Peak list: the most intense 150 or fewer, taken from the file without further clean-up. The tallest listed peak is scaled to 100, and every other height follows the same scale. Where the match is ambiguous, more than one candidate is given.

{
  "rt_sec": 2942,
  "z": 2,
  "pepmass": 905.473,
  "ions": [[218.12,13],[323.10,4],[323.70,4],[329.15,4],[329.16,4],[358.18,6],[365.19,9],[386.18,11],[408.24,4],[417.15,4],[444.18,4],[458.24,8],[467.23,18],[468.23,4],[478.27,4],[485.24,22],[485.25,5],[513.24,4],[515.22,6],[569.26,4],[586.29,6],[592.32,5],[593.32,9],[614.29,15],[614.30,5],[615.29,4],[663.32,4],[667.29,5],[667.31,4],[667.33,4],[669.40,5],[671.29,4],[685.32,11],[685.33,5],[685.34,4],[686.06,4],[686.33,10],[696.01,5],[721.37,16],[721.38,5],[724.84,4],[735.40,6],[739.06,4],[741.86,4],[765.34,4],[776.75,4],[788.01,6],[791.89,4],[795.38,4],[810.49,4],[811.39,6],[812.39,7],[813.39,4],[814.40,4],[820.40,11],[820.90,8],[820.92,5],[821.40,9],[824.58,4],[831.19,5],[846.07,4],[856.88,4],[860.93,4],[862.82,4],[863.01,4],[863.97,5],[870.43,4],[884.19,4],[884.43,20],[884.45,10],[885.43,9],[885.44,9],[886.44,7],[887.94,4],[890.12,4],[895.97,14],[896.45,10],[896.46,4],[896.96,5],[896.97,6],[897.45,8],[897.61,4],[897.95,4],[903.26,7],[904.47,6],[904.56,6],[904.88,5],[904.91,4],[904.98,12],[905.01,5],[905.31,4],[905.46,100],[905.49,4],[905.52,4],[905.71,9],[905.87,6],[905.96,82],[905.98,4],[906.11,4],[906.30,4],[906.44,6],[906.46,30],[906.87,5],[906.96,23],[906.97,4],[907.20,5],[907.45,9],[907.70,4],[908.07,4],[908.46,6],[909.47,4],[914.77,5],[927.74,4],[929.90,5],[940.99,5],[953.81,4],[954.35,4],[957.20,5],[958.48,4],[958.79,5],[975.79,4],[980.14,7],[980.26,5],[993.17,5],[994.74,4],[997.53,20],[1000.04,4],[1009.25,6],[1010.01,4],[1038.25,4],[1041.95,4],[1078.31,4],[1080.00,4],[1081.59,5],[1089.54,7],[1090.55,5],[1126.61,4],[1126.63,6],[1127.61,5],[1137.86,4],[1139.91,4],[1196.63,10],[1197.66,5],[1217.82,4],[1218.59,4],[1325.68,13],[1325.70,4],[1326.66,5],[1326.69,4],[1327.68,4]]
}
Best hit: AVGTGVEAQLYENLFAK
Chance of being right: 99%
Mods: none | Calculated mass: 1808.9309 Da | Matched intensity: 23% | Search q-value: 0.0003 | Protein: malate synthase (MS-ICL, Q8LPA6) | Protein positions: 1135-1151
Fragment matches:
218.12 y2+
365.19 y3+
478.27 y4+
592.32 y5+
721.37 y6+
884.43 y7+
997.53 y8+
1196.63 y10+
1325.68 y11+
820.40 y15++
329.15 b4+
386.18 b5+
485.24 b6+
614.29 b7+
685.32 b8+
1089.54 b11+
467.23 b6-H2O+
667.29 b8-H2O+
795.38 b9-H2O+
358.18 a5+
586.29 a7+
896.45 parent-H2O++
468.23 b6-H2O+ isotope
1090.55 b11+ isotope
1197.66 y10+ isotope

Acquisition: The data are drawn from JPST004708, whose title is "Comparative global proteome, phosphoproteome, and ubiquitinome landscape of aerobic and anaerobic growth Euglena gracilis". The sample was sourced from Euglena gracilis. The sample: strain: NIES-48; material: cells; treatment: anaerobic (sealed, dark, no shaking, 2 days); medium: nitrogen-free modified Cramer-Myers medium pH 3.5; extract: K-epsilon-GG ubiquitin remnant peptide enrichment; method: timsTOF HT, 60 min gradient, DDA. The protease used was trypsin. The fragment scans are low resolution (about ±0.5 m/z).